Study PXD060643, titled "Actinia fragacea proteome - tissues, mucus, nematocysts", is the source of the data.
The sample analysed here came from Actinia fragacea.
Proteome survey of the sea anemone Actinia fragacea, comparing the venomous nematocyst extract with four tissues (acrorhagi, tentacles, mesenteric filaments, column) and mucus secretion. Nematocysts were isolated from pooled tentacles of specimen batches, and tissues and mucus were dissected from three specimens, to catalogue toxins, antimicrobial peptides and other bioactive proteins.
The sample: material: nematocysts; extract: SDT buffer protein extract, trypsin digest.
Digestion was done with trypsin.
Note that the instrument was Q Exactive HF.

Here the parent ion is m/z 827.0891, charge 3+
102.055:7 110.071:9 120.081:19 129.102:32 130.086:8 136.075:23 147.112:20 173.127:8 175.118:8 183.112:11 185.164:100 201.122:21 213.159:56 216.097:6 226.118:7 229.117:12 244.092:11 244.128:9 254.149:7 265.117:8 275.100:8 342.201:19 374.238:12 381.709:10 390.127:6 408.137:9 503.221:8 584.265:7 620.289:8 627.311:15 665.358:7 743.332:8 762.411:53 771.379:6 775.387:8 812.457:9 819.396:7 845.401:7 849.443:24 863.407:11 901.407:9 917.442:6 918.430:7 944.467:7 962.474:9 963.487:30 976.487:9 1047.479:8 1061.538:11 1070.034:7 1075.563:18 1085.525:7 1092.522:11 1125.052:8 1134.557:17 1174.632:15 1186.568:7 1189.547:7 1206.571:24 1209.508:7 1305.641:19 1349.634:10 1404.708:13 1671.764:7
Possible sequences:
* LVEYDIDKVVVNENSPYQNIK (highly likely)
Modified residues: none
Molecular formula: C111H175N27O37
Cleavages seen: 14 of 20
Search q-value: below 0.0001
From protein: Spermine synthase-like (LOC116303166, A0A6P8INA0)
Residues whose order the peaks leave open: L1-V2, Y4-D5, I6-K8, Y17-Q18, N19-I20
Interpreted peaks: Imm-E at 102.055, y1-18 at 129.102, y1-17 at 130.086, Imm-Y at 136.075, y1 at 147.112, a2 at 185.164, int(VE-28) at 201.122, b2 at 213.159, int(NE-28) at 216.097, int(VE) at 229.117, int(NE) at 244.092, int(DK) at 244.128, b3 at 342.201, y3 at 374.238, y6^2 at 381.709, int(EYD-18) at 390.127, int(EYD) at 408.137, int(PYQN) at 503.221, b5 at 620.289, y5 at 665.358, y6 at 762.411, y7 at 849.443, y8 at 963.487, b8 at 976.487, b9 at 1075.563, y9 at 1092.522, y19-18^2 at 1125.052, b10 at 1174.632, y10-17 at 1189.547, y10 at 1206.571, y11 at 1305.641, y12 at 1404.708